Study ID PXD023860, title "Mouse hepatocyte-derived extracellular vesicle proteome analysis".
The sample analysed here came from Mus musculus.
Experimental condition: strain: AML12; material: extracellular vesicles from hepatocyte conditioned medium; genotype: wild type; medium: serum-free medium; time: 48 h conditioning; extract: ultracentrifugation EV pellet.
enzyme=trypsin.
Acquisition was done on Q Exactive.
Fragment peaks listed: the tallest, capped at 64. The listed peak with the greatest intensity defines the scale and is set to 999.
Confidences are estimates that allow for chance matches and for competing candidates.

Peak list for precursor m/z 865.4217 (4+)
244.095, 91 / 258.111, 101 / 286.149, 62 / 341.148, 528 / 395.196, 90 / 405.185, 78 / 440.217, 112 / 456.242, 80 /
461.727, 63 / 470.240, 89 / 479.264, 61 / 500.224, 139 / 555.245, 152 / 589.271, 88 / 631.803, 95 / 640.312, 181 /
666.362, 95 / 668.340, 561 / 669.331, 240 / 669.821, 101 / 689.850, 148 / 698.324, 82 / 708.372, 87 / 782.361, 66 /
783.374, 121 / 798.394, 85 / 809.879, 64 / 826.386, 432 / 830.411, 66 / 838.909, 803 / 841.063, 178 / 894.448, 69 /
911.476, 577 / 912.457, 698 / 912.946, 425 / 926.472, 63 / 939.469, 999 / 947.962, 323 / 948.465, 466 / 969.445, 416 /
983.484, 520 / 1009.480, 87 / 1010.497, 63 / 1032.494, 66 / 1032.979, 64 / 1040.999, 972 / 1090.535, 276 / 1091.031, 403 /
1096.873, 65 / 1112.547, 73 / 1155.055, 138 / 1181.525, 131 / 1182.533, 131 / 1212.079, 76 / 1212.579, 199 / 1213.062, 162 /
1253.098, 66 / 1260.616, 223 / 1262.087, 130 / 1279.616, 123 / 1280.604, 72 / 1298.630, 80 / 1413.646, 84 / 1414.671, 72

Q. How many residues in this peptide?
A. Its length is 30 residues.

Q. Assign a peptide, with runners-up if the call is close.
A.
1. GNDGRPTQLPNEVDAAFPLERPDWDYTTQR (99%)

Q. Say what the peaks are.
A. 244.095 -> NE internal | 258.111 -> DAA internal | 286.149 -> y2-17 | 341.148 -> b7-17(2+) | 405.185 -> b8-17(2+) | 440.217 -> PNEV internal | 461.727 -> b9-17(2+) | 470.240 -> b9(2+) | 500.224 -> b5 | 555.245 -> PNEVD internal | 631.803 -> b12-17(2+) | 640.312 -> b12(2+) | 668.340 -> y5 | 669.331 -> y10(2+) | 689.850 -> b13(2+) | 698.324 -> b7 | 708.372 -> PLERPD internal | 783.374 -> y6 | 798.394 -> a8 | 809.879 -> b16-17(2+) | 826.386 -> b8 | 830.411 -> y13-17(2+) | 838.909 -> y13(2+) | 911.476 -> a9 | 912.457 -> y14(2+) | 939.469 -> b9 | 947.962 -> y15(2+) | 948.465 -> y15(2+) M+1 | 969.445 -> y7 | 983.484 -> y16(2+) | 1032.494 -> y17-17(2+) | 1040.999 -> y17(2+) | 1090.535 -> y18(2+) | 1091.031 -> y18(2+) M+1 | 1155.055 -> y19(2+) | 1181.525 -> y9 | 1182.533 -> y9 M+1 | 1212.079 -> y20(2+) | 1212.579 -> y20(2+) M+1 | 1260.616 -> y21(2+) | 1279.616 -> b12

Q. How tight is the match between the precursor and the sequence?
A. That is an error of +8.4 ppm, since the calculated m/z is 865.4145.

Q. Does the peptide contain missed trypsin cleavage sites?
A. Zero missed sites.